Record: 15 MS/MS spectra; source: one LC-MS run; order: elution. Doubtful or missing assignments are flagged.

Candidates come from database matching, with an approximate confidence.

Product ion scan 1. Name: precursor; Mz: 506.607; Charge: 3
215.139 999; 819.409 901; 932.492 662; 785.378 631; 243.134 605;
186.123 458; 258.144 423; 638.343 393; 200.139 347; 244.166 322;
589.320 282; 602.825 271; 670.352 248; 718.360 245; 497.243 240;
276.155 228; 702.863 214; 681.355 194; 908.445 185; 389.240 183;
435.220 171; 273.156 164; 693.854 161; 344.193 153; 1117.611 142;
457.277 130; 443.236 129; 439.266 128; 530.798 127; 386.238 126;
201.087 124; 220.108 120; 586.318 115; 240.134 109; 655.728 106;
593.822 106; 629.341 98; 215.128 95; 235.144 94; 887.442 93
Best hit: IEASGKLTEAEIEK
Assignment confidence: almost certain
Other possibilities: none close
Theoretical neutral mass: 1516.7985 Da; Protein match: Chaperone protein DnaK (dnaK, Q8KEP3); Protein positions: 494-507; Organism: Chlorobaculum tepidum
Peaks accounted for:
215.139 999 (a2+); 819.409 901 (y7+); 932.492 662 (y8+); 785.378 631 (?); 243.134 605 (b2+);
186.123 458 (internal GK); 258.144 423 (y2-H2O+); 638.343 393 (y12++); 200.139 347 (?); 244.166 322 (?);
589.320 282 (y5+); 602.825 271 (y11++); 670.352 248 (?); 718.360 245 (y6+); 497.243 240 (?);
276.155 228 (y2+); 702.863 214 (y13++); 681.355 194 (?); 908.445 185 (?); 389.240 183 (y3+);
435.220 171 (?); 273.156 164 (internal SGK); 693.854 161 (y13-H2O++); 344.193 153 (internal ASGK); 1117.611 142 (y10+);
457.277 130 (?); 443.236 129 (?); 439.266 128 (?); 530.798 127 (y9++); 386.238 126 (internal SGKL);
201.087 124 (internal EA); 220.108 120 (?); 586.318 115 (b6+); 240.134 109 (?); 655.728 106 (?);
593.822 106 (y11-H2O++); 629.341 98 (y12-H2O++); 215.128 95 (?); 235.144 94 (?); 887.442 93 (?)

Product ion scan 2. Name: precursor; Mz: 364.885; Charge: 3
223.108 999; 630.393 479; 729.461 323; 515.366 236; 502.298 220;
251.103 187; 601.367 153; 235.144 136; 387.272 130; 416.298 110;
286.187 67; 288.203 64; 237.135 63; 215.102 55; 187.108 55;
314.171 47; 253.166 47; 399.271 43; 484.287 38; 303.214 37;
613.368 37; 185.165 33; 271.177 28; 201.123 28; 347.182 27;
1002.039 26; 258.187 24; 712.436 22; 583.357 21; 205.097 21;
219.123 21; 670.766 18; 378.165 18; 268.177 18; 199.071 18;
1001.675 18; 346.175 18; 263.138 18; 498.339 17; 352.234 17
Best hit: ISYVDVIRK
Assignment confidence: almost certain
Other possibilities: none close
Theoretical neutral mass: 1091.6339 Da; Protein match: Uridylate kinase (pyrH, P59003); Protein positions: 182-190; Organism: Chlorobaculum tepidum
Peaks accounted for:
223.108 999 (?); 630.393 479 (y5+); 729.461 323 (y6+); 515.366 236 (y4+); 502.298 220 (?);
251.103 187 (?); 601.367 153 (?); 235.144 136 (?); 387.272 130 (?); 416.298 110 (y3+);
286.187 67 (y2-NH3+); 288.203 64 (?); 237.135 63 (?); 215.102 55 (?); 187.108 55 (?);
314.171 47 (internal VDV); 253.166 47 (?); 399.271 43 (y3-NH3+); 484.287 38 (internal DVIR); 303.214 37 (y2+);
613.368 37 (y5-NH3+); 185.165 33 (?); 271.177 28 (?); 201.123 28 (b2+); 347.182 27 (?);
1002.039 26 (?); 258.187 24 (y4++); 712.436 22 (y6-NH3+); 583.357 21 (?); 205.097 21 (?);
219.123 21 (?); 670.766 18 (?); 378.165 18 (internal YVD); 268.177 18 (?); 199.071 18 (?);
1001.675 18 (?); 346.175 18 (b3-H2O+); 263.138 18 (?); 498.339 17 (y4-NH3+); 352.234 17 (?)

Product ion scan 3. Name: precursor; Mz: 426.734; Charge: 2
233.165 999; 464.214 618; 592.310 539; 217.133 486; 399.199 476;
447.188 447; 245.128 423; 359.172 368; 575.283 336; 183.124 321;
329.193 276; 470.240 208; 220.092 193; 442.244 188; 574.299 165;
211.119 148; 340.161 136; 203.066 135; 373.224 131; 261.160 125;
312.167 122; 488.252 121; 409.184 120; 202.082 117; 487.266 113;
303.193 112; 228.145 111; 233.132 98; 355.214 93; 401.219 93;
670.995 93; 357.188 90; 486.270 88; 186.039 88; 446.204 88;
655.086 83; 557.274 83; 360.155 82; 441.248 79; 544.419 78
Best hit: FLKPFNS
Assignment confidence: highly likely
Other possibilities: none close
Theoretical neutral mass: 851.4541 Da; Protein match: Acyl-[acyl-carrier-protein]--UDP-N-acetylglucosamine O-acyltransferase (lpxA, Q8KAZ0); Protein positions: 258-264; Organism: Chlorobaculum tepidum
Peaks accounted for:
233.165 999 (a2+); 464.214 618 (y4+); 592.310 539 (y5+); 217.133 486 (internal PF-CO); 399.199 476 (?);
447.188 447 (y4-NH3+); 245.128 423 (internal PF); 359.172 368 (internal PFN); 575.283 336 (y5-NH3+); 183.124 321 (?);
329.193 276 (?); 470.240 208 (?); 220.092 193 (y2+); 442.244 188 (?); 574.299 165 (y5-H2O+);
211.119 148 (?); 340.161 136 (?); 203.066 135 (y2-NH3+); 373.224 131 (internal KPF); 261.160 125 (b2+);
312.167 122 (?); 488.252 121 (?); 409.184 120 (?); 202.082 117 (y2-H2O+); 487.266 113 (internal KPFN);
303.193 112 (?); 228.145 111 (?); 233.132 98 (?); 355.214 93 (?); 401.219 93 (?);
670.995 93 (?); 357.188 90 (?); 486.270 88 (?); 186.039 88 (?); 446.204 88 (y4-H2O+);
655.086 83 (?); 557.274 83 (?); 360.155 82 (?); 441.248 79 (?); 544.419 78 (?)

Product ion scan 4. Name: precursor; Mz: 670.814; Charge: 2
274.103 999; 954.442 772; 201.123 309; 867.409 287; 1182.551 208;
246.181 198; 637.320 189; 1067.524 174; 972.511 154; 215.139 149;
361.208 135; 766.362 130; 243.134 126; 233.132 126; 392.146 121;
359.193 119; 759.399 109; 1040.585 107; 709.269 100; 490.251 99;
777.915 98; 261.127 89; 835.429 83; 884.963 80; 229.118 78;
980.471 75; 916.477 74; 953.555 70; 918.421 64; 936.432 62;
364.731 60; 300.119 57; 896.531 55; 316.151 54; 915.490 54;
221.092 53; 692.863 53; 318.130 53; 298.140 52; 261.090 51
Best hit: SADLSTEFEDVK
Assignment confidence: almost certain
Other possibilities: none close
Theoretical neutral mass: 1339.6143 Da; Protein match: Phosphate transport system permease protein PstA (CT0898, Q8KDZ6); Protein positions: 100-111; Organism: Chlorobaculum tepidum
Peaks accounted for:
274.103 999 (b3+); 954.442 772 (y8+); 201.123 309 (internal LS); 867.409 287 (y7+); 1182.551 208 (y10+);
246.181 198 (y2+); 637.320 189 (y5+); 1067.524 174 (y9+); 972.511 154 (?); 215.139 149 (?);
361.208 135 (y3+); 766.362 130 (y6+); 243.134 126 (?); 233.132 126 (?); 392.146 121 (internal FED);
359.193 119 (?); 759.399 109 (?); 1040.585 107 (?); 709.269 100 (?); 490.251 99 (y4+);
777.915 98 (?); 261.127 89 (?); 835.429 83 (?); 884.963 80 (?); 229.118 78 (internal DL);
980.471 75 (?); 916.477 74 (?); 953.555 70 (?); 918.421 64 (?); 936.432 62 (y8-H2O+);
364.731 60 (?); 300.119 57 (internal STE-H2O); 896.531 55 (?); 316.151 54 (internal DLS); 915.490 54 (?);
221.092 53 (?); 692.863 53 (?); 318.130 53 (internal STE); 298.140 52 (internal DLS-H2O); 261.090 51 (?)

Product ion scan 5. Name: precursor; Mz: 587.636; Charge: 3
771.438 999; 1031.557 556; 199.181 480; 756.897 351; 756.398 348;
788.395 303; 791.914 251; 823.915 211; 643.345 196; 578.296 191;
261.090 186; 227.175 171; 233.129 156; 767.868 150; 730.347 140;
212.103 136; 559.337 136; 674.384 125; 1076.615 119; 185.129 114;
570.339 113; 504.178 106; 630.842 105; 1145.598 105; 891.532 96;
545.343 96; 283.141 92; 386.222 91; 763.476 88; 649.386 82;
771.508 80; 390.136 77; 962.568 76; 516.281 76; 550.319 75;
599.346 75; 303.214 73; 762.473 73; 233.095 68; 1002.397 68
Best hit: ILMEENPYPELERK
Assignment confidence: almost certain
Other possibilities: none close
Theoretical neutral mass: 1759.8815 Da; Protein match: Glutamate-1-semialdehyde 2,1-aminomutase (hemL, Q8KAQ7); Protein positions: 318-331; Organism: Chlorobaculum tepidum
Peaks accounted for:
771.438 999 (y6+); 1031.557 556 (y8+); 199.181 480 (a2+); 756.897 351 (?); 756.398 348 (?);
788.395 303 (?); 791.914 251 (?); 823.915 211 (?); 643.345 196 (?); 578.296 191 (?);
261.090 186 (internal ME); 227.175 171 (b2+); 233.129 156 (?); 767.868 150 (y12++); 730.347 140 (b6+);
212.103 136 (internal NP); 559.337 136 (?); 674.384 125 (y5+); 1076.615 119 (?); 185.129 114 (?);
570.339 113 (?); 504.178 106 (internal MEEN); 630.842 105 (?); 1145.598 105 (y9+); 891.532 96 (?);
545.343 96 (y4+); 283.141 92 (?); 386.222 91 (y6++); 763.476 88 (?); 649.386 82 (?);
771.508 80 (?); 390.136 77 (internal MEE); 962.568 76 (?); 516.281 76 (y8++); 550.319 75 (?);
599.346 75 (?); 303.214 73 (y2+); 762.473 73 (?); 233.095 68 (internal ME-CO); 1002.397 68 (?)

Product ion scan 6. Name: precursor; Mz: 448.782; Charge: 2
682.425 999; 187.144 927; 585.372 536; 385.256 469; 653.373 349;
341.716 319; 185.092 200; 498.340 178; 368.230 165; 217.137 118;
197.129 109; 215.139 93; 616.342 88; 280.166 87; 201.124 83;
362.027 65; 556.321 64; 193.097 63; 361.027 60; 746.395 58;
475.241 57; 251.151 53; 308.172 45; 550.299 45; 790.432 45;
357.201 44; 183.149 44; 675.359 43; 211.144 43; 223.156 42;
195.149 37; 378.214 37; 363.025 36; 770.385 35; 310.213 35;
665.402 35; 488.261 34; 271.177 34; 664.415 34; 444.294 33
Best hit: TIPSIPLR
Assignment confidence: almost certain
Other possibilities: none close
Theoretical neutral mass: 895.5491 Da; Protein match: DNA ligase (ligA, Q8KF74); Protein positions: 155-162; Organism: Chlorobaculum tepidum
Peaks accounted for:
682.425 999 (y6+); 187.144 927 (a2+); 585.372 536 (y5+); 385.256 469 (y3+); 653.373 349 (?);
341.716 319 (y6++); 185.092 200 (internal PS); 498.340 178 (y4+); 368.230 165 (y3-NH3+); 217.137 118 (?);
197.129 109 (b2-H2O+); 215.139 93 (b2+); 616.342 88 (?); 280.166 87 (?); 201.124 83 (internal SI);
362.027 65 (?); 556.321 64 (?); 193.097 63 (?); 361.027 60 (?); 746.395 58 (?);
475.241 57 (?); 251.151 53 (?); 308.172 45 (?); 550.299 45 (?); 790.432 45 (?);
357.201 44 (?); 183.149 44 (internal IP-CO); 675.359 43 (?); 211.144 43 (internal IP); 223.156 42 (?);
195.149 37 (?); 378.214 37 (?); 363.025 36 (?); 770.385 35 (?); 310.213 35 (?);
665.402 35 (y6-NH3+); 488.261 34 (?); 271.177 34 (y2-NH3+); 664.415 34 (y6-H2O+); 444.294 33 (?)

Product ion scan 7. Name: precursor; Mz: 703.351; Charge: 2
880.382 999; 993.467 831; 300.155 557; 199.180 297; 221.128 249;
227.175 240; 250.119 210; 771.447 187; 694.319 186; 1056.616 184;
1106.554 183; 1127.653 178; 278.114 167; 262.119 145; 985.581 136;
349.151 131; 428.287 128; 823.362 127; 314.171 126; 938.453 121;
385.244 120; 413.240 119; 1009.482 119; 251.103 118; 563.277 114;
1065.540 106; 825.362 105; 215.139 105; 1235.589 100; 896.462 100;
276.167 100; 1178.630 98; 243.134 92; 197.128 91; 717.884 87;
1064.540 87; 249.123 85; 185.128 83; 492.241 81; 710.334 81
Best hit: VAEILGEMASETR
Assignment confidence: almost certain
Other possibilities: none close
Theoretical neutral mass: 1404.6919 Da; Protein match: Coenzyme Q-binding protein COQ10 START domain-containing protein (CT0933, Q8KDW1); Protein positions: 147-159; Organism: Chlorobaculum tepidum
Peaks accounted for:
880.382 999 (y8+); 993.467 831 (y9+); 300.155 557 (b3+); 199.180 297 (internal IL-CO); 221.128 249 (?);
227.175 240 (internal IL); 250.119 210 (?); 771.447 187 (?); 694.319 186 (y6+); 1056.616 184 (?);
1106.554 183 (y10+); 1127.653 178 (?); 278.114 167 (?); 262.119 145 (?); 985.581 136 (?);
349.151 131 (?); 428.287 128 (?); 823.362 127 (y7+); 314.171 126 (internal AEI); 938.453 121 (?);
385.244 120 (a4+); 413.240 119 (b4+); 1009.482 119 (?); 251.103 118 (?); 563.277 114 (y5+);
1065.540 106 (?); 825.362 105 (?); 215.139 105 (internal EI-CO); 1235.589 100 (y11+); 896.462 100 (b9-H2O+);
276.167 100 (y2+); 1178.630 98 (?); 243.134 92 (internal EI); 197.128 91 (?); 717.884 87 (?);
1064.540 87 (?); 249.123 85 (?); 185.128 83 (?); 492.241 81 (y4+); 710.334 81 (?)
Apparently also in the isolation window: NYAATIIQQNLR (2+, m/z 702.88): b2+ (278.114) | b3+ (349.151) | y6+ (771.447) | y8+ (985.581) | y9+ (1056.616) | y10+ (1127.653)

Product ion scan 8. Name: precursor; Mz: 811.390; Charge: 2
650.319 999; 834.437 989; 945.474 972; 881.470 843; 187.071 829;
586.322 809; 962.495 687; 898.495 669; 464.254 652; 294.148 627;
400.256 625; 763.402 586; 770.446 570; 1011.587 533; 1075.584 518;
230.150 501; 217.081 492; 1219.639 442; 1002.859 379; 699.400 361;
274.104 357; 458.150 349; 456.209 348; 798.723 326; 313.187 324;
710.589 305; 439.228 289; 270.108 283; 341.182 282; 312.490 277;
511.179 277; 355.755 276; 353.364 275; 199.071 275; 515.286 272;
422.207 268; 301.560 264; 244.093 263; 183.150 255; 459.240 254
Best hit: ADTDGSIQALADGLM(ox)K
Assignment confidence: almost certain
Other possibilities: none close
Theoretical neutral mass: 1620.7665 Da; Protein match: Translation initiation factor IF-2 (infB, Q8KFT1); Protein positions: 720-735; Organism: Chlorobaculum tepidum
Peaks accounted for:
650.319 999 (y6+); 834.437 989 (y8+); 945.474 972 (y9-NH3+); 881.470 843 (?); 187.071 829 (b2+);
586.322 809 (y6-CH4SO+); 962.495 687 (y9+); 898.495 669 (y9-CH4SO+); 464.254 652 (y4+); 294.148 627 (y2+);
400.256 625 (y4-CH4SO+); 763.402 586 (y7+); 770.446 570 (y8-CH4SO+); 1011.587 533 (y10-CH4SO+); 1075.584 518 (y10+);
230.150 501 (y2-CH4SO+); 217.081 492 (internal DT); 1219.639 442 (y12+); 1002.859 379 (?); 699.400 361 (y7-CH4SO+);
274.104 357 (internal TDG); 458.150 349 (?); 456.209 348 (?); 798.723 326 (?); 313.187 324 (internal IQA);
710.589 305 (?); 439.228 289 (?); 270.108 283 (b3-H2O+); 341.182 282 (?); 312.490 277 (?);
511.179 277 (?); 355.755 276 (?); 353.364 275 (?); 199.071 275 (internal DT-H2O); 515.286 272 (y5-CH4SO+);
422.207 268 (?); 301.560 264 (?); 244.093 263 (internal ADG); 183.150 255 (?); 459.240 254 (?)

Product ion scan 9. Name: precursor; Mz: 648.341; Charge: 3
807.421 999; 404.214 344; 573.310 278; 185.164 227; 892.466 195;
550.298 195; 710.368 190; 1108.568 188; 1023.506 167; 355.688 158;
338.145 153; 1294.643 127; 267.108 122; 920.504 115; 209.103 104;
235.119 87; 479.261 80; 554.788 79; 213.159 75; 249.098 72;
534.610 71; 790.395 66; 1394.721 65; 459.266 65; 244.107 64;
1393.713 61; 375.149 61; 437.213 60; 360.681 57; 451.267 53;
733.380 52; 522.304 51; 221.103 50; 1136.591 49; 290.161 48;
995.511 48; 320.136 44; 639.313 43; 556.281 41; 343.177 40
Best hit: VIEHAVWGMLPHNNLGR
Assignment confidence: almost certain
Other possibilities: none close
Theoretical neutral mass: 1941.9996 Da; Protein match: Large ribosomal subunit protein uL13 (rplM, Q8KBK4); Protein positions: 106-122; Organism: Chlorobaculum tepidum
Peaks accounted for:
807.421 999 (y7+); 404.214 344 (y7++); 573.310 278 (y5+); 185.164 227 (a2+); 892.466 195 (b8+);
550.298 195 (b5+); 710.368 190 (y6+); 1108.568 188 (y10+); 1023.506 167 (b9+); 355.688 158 (y6++);
338.145 153 (internal EHA); 1294.643 127 (y11+); 267.108 122 (internal EH); 920.504 115 (y8+); 209.103 104 (internal HA);
235.119 87 (internal PH); 479.261 80 (b4+); 554.788 79 (y10++); 213.159 75 (b2+); 249.098 72 (internal EH-H2O);
534.610 71 (y14+++); 790.395 66 (y7-NH3+); 1394.721 65 (y12+ M+1); 459.266 65 (y4+); 244.107 64 (internal WG);
1393.713 61 (y12+); 375.149 61 (internal WGM); 437.213 60 (internal EHAV); 360.681 57 (?); 451.267 53 (a4+);
733.380 52 (?); 522.304 51 (a5+); 221.103 50 (?); 1136.591 49 (b10+); 290.161 48 (?);
995.511 48 (a9+); 320.136 44 (internal EHA-H2O); 639.313 43 (y11-NH3++); 556.281 41 (y5-NH3+); 343.177 40 (internal VWG)

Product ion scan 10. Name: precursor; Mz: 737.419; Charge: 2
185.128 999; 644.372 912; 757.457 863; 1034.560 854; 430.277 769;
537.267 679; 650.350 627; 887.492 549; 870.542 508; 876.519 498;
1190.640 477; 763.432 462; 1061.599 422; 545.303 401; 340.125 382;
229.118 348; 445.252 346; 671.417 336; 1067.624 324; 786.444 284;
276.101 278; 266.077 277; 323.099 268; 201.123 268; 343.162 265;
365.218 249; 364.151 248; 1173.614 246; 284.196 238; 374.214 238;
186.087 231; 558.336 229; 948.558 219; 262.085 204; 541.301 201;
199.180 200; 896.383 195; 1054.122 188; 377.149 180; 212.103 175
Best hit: ALVENALILGDFAK
Assignment confidence: almost certain
Other possibilities: none close
Theoretical neutral mass: 1472.8239 Da; Protein match: UDP-N-acetylglucosamine--N-acetylmuramyl-(pentapeptide) pyrophosphoryl-undecaprenol N-acetylglucosamine transferase (murG, Q8KGD4); Protein positions: 70-83; Organism: Chlorobaculum tepidum
Peaks accounted for:
185.128 999 (b2+); 644.372 912 (?); 757.457 863 (?); 1034.560 854 (?); 430.277 769 (?);
537.267 679 (y5+); 650.350 627 (y6+); 887.492 549 (?); 870.542 508 (?); 876.519 498 (y8+);
1190.640 477 (y11+); 763.432 462 (y7+); 1061.599 422 (y10+); 545.303 401 (?); 340.125 382 (?);
229.118 348 (?); 445.252 346 (?); 671.417 336 (?); 1067.624 324 (?); 786.444 284 (?);
276.101 278 (?); 266.077 277 (?); 323.099 268 (?); 201.123 268 (y2-NH3+); 343.162 265 (internal VEN);
365.218 249 (y3+); 364.151 248 (?); 1173.614 246 (y11-NH3+); 284.196 238 (b3+); 374.214 238 (?);
186.087 231 (?); 558.336 229 (?); 948.558 219 (?); 262.085 204 (?); 541.301 201 (?);
199.180 200 (?); 896.383 195 (?); 1054.122 188 (?); 377.149 180 (?); 212.103 175 (?)

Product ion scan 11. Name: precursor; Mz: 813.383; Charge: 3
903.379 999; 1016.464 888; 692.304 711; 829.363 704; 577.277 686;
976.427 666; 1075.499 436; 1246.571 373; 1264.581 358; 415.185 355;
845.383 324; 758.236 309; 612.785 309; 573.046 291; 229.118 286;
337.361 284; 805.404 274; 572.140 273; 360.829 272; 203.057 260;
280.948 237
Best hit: IDSSRDDNIFTVVFHDEAMAR
Assignment confidence: highly likely
Other possibilities: none close
Theoretical neutral mass: 2437.1332 Da; Protein match: Glutamyl-tRNA(Gln) amidotransferase subunit A (gatA, Q8KFQ4); Protein positions: 31-51; Organism: Chlorobaculum tepidum
Peaks accounted for:
903.379 999 (b8+); 1016.464 888 (b9+); 692.304 711 (y6+); 829.363 704 (y7+); 577.277 686 (y5+);
976.427 666 (y8+); 1075.499 436 (y9+); 1246.571 373 (b11-H2O+); 1264.581 358 (b11+); 415.185 355 (y7++);
845.383 324 (?); 758.236 309 (?); 612.785 309 (?); 573.046 291 (?); 229.118 286 (b2+);
337.361 284 (?); 805.404 274 (b14++); 572.140 273 (?); 360.829 272 (?); 203.057 260 (?);
280.948 237 (?)

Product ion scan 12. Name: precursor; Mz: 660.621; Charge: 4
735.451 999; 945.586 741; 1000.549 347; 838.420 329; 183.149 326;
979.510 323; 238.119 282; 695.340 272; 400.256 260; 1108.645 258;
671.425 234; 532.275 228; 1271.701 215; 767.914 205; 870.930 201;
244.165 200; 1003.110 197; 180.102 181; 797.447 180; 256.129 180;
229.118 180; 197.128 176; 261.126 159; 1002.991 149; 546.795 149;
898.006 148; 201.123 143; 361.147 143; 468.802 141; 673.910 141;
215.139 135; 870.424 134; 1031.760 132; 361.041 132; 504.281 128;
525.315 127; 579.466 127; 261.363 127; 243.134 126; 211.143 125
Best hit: LM(ox)AALKDAGIPSAIYYPIPLHLQK
Assignment confidence: highly likely
Other possibilities: none close
Theoretical neutral mass: 2638.4557 Da; Protein match: DegT/DnrJ/EryC1/StrS family protein (CT1477, Q8KCE5); Protein positions: 302-325; Organism: Chlorobaculum tepidum
Peaks accounted for:
735.451 999 (y6+); 945.586 741 (y8+); 1000.549 347 (b10+); 838.420 329 (?); 183.149 326 (?);
979.510 323 (?); 238.119 282 (internal PSA-H2O); 695.340 272 (internal PSAIYY); 400.256 260 (?); 1108.645 258 (y9+);
671.425 234 (internal PIPLHL); 532.275 228 (internal PSAIY); 1271.701 215 (y10+); 767.914 205 (?); 870.930 201 (?);
244.165 200 (?); 1003.110 197 (?); 180.102 181 (?); 797.447 180 (?); 256.129 180 (internal PSA);
229.118 180 (?); 197.128 176 (b2-CH4SO+); 261.126 159 (b2+); 1002.991 149 (?); 546.795 149 (?);
898.006 148 (?); 201.123 143 (?); 361.147 143 (?); 468.802 141 (?); 673.910 141 (?);
215.139 135 (?); 870.424 134 (b9-NH3+); 1031.760 132 (?); 361.041 132 (?); 504.281 128 (?);
525.315 127 (y4+); 579.466 127 (?); 261.363 127 (?); 243.134 126 (?); 211.143 125 (?)

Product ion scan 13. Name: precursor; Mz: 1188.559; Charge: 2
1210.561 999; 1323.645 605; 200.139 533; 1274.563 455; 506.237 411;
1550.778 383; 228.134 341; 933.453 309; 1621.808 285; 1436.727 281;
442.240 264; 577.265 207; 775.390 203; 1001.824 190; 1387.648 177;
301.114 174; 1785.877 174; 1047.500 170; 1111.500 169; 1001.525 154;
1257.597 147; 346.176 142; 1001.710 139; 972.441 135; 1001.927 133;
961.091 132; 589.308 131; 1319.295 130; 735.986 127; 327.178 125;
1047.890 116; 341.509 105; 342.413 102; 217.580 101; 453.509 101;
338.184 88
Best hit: NIGQDYANLIYNGTWFSPM(ox)R
Assignment confidence: highly likely
Other possibilities: none close
Theoretical neutral mass: 2375.1005 Da; Protein match: Argininosuccinate synthase (argG, Q8KDE0); Protein positions: 304-323; Organism: Chlorobaculum tepidum
Peaks accounted for:
1210.561 999 (y10-CH4SO+); 1323.645 605 (y11-CH4SO+); 200.139 533 (a2+); 1274.563 455 (y10+); 506.237 411 (y4+);
1550.778 383 (y13-CH4SO+); 228.134 341 (b2+); 933.453 309 (y8-CH4SO+); 1621.808 285 (y14-CH4SO+); 1436.727 281 (y12-CH4SO+);
442.240 264 (y4-CH4SO+); 577.265 207 (?); 775.390 203 (y6-CH4SO+); 1001.824 190 (?); 1387.648 177 (y11+);
301.114 174 (internal GQD); 1785.877 174 (?); 1047.500 170 (y9-CH4SO+); 1111.500 169 (y9+); 1001.525 154 (?);
1257.597 147 (?); 346.176 142 (?); 1001.710 139 (?); 972.441 135 (b9-NH3+); 1001.927 133 (?);
961.091 132 (?); 589.308 131 (y5-CH4SO+); 1319.295 130 (?); 735.986 127 (?); 327.178 125 (?);
1047.890 116 (?); 341.509 105 (?); 342.413 102 (?); 217.580 101 (?); 453.509 101 (?);
338.184 88 (?)

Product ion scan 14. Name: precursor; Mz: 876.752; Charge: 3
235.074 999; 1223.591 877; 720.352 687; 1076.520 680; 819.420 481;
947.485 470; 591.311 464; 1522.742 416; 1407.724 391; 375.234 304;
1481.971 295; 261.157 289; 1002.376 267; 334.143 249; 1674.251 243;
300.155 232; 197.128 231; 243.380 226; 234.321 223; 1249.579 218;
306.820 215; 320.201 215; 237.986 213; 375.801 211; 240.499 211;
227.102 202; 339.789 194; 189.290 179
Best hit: SM(ox)VSGGDSQKLDALFEQVESEVTR
Assignment confidence: highly likely
Other possibilities: none close
Theoretical neutral mass: 2627.2385 Da; Protein match: Putative cysteine ligase BshC (bshC, Q8KC68); Protein positions: 435-458; Organism: Chlorobaculum tepidum
Peaks accounted for:
235.074 999 (b2+); 1223.591 877 (y10+); 720.352 687 (y6+); 1076.520 680 (y9+); 819.420 481 (y7+);
947.485 470 (y8+); 591.311 464 (y5+); 1522.742 416 (y13+); 1407.724 391 (?); 375.234 304 (y3+);
1481.971 295 (?); 261.157 289 (internal LF); 1002.376 267 (?); 334.143 249 (b3+); 1674.251 243 (?);
300.155 232 (internal LDA); 197.128 231 (?); 243.380 226 (?); 234.321 223 (?); 1249.579 218 (?);
306.820 215 (?); 320.201 215 (?); 237.986 213 (?); 375.801 211 (?); 240.499 211 (?);
227.102 202 (?); 339.789 194 (?); 189.290 179 (?)

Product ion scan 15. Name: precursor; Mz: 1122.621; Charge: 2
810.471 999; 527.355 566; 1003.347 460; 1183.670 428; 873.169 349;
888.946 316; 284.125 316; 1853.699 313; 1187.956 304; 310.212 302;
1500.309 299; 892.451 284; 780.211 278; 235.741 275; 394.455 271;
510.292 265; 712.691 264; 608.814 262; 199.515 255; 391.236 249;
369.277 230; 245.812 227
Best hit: ILAAEGFIVM(ox)PYIPADPVLAK
Assignment confidence: about even
Other possibilities: none close
Peaks accounted for:
810.471 999 (y8+); 527.355 566 (y5+); 1003.347 460 (?); 1183.670 428 (y11+); 873.169 349 (?);
888.946 316 (?); 284.125 316 (internal PAD); 1853.699 313 (?); 1187.956 304 (?); 310.212 302 (internal PVL);
1500.309 299 (?); 892.451 284 (?); 780.211 278 (?); 235.741 275 (?); 394.455 271 (?);
510.292 265 (?); 712.691 264 (?); 608.814 262 (?); 199.515 255 (?); 391.236 249 (?);
369.277 230 (?); 245.812 227 (?)

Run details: In terms of species, the sample is from Chlorobaculum tepidum TLS. Recorded for this sample: material: whole cell lysate; time: 40 hours post incubation. Digest: trypsin. Precursor fragmentation: HCD.